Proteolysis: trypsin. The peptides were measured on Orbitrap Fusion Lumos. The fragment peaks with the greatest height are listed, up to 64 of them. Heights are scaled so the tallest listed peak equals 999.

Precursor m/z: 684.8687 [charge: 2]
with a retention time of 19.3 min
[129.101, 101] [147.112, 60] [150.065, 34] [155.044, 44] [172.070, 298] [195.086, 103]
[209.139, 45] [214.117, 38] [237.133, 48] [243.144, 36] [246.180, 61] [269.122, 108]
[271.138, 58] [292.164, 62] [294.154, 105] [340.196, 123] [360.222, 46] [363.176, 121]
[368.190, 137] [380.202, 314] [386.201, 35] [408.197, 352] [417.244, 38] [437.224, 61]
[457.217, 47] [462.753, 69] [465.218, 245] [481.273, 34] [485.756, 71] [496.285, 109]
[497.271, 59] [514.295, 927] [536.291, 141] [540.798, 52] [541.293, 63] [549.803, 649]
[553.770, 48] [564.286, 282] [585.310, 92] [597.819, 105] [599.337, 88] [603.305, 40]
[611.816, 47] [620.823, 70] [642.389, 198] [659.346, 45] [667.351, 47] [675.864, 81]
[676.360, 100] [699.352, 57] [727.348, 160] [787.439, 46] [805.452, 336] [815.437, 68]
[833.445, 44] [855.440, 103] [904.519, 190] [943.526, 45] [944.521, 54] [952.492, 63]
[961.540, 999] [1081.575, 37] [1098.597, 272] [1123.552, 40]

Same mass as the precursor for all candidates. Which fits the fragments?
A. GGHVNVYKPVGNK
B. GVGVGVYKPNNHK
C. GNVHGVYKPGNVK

GNVHGVYKPGNVK, labeled C.

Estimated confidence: 99%
Assignments: y9 (961.540), y5 (514.295), y10++ (549.803), b4 (408.197), y7 (805.452), a4 (380.202), b2 (172.070), b6 (564.286), y10 (1098.597), b5 (465.218), y6 (642.389), y8 (904.519), b7 (727.348), a6 (536.291), internal-PGNV (368.190), internal-PGN (269.122), internal-VHG (294.154), b8 (855.440), internal-HG (195.086), y1-H2O (129.101), p-NH3++ (676.360), y11++ (599.337), p-H2O++ (675.864), b9 (952.492), y10-NH3++ (541.293), internal-YK (292.164), y2 (246.180), a5 (437.224), y1 (147.112), y5-NH3 (497.271), b3 (271.138), a7 (699.352), y9-NH3 (944.521), b11-NH3++ (553.770), internal-VH (237.133), internal-HGVY (457.217), b12++ (611.816), y3 (360.222), internal-VH-CO (209.139), b2-NH3 (155.044), b12-NH3++ (603.305), b11 (1123.552), y4 (417.244), internal-NV (214.117), y10-NH3 (1081.575), a3 (243.144), y9++ (481.273)